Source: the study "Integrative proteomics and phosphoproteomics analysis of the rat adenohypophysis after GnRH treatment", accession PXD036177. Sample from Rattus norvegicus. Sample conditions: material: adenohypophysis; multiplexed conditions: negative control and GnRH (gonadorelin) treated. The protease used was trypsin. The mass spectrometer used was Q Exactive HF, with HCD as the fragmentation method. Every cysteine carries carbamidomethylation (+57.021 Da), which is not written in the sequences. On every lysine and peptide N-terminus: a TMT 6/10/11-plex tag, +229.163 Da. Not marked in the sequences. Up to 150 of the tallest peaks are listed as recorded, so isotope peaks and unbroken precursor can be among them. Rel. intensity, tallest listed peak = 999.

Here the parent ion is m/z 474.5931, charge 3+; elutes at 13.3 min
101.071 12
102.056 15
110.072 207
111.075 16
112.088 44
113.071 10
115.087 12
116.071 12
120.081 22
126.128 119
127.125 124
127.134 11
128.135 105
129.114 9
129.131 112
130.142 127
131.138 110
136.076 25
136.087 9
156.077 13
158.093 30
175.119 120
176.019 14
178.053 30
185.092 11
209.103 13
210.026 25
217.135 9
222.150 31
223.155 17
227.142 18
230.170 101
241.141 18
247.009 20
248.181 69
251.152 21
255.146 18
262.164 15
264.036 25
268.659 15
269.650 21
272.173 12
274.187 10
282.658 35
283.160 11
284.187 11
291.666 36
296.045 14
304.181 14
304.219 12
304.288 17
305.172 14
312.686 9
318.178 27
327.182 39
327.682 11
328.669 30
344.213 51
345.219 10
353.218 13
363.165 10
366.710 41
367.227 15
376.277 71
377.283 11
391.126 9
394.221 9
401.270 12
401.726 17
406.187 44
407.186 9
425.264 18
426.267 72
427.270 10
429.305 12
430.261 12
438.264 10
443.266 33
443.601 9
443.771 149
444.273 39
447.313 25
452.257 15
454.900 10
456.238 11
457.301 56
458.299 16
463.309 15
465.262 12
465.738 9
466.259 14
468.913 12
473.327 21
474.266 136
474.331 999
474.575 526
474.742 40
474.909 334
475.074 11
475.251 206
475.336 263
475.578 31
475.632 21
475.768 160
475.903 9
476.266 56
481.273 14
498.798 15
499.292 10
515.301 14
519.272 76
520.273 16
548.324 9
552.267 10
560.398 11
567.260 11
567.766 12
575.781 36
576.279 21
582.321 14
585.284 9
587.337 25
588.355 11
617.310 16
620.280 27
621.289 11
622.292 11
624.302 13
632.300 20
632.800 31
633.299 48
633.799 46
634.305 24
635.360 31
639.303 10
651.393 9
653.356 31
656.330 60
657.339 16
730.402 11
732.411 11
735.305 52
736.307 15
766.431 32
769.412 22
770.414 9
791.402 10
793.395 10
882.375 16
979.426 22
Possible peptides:
- GGHTALHLACR	very strong
Modifications: only the fixed ones; Molecular formula: C57[13C]4H101N20[15N]O16S; Theoretical neutral mass: 1420.7560 Da; Error: +1.0 ppm; Share of listed intensity explained: 28%; Bonds covered: 8 of 10; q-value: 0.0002; Species: Rattus norvegicus; Stretches of unproven order: G1-G2, A9-C10
Peak identities: 175.12 is y1, 406.19 is y3, 519.27 is y4, 656.33 is y5, 328.67 is y5(2+), 769.41 is y6, 344.21 is b2, 481.27 is b3, 241.14 is b3(2+), 582.32 is b4, 291.67 is b4(2+), 653.36 is b5, 327.18 is b5(2+), 452.26 is b7(2+), 158.09 is y1-17, 639.30 is y5-17, 282.66 is b4-18(2+), 318.18 is b5-18(2+), 468.91 is precursor-17(3+), 110.07 is Imm-H, 112.09 is Imm-R-17, 129.11 is Imm-R, 230.17 is tag ion, 126.13 is reporter, 127.13 is reporter, 127.13 is reporter, 128.14 is reporter, 129.13 is reporter, 130.14 is reporter, 131.14 is reporter, 111.08 is Imm-H isotope, 283.16 is b4-18(2+) isotope, 327.68 is b5(2+) isotope, 345.22 is b2 isotope, 520.27 is y4 isotope, 657.34 is y5 isotope, 770.41 is y6 isotope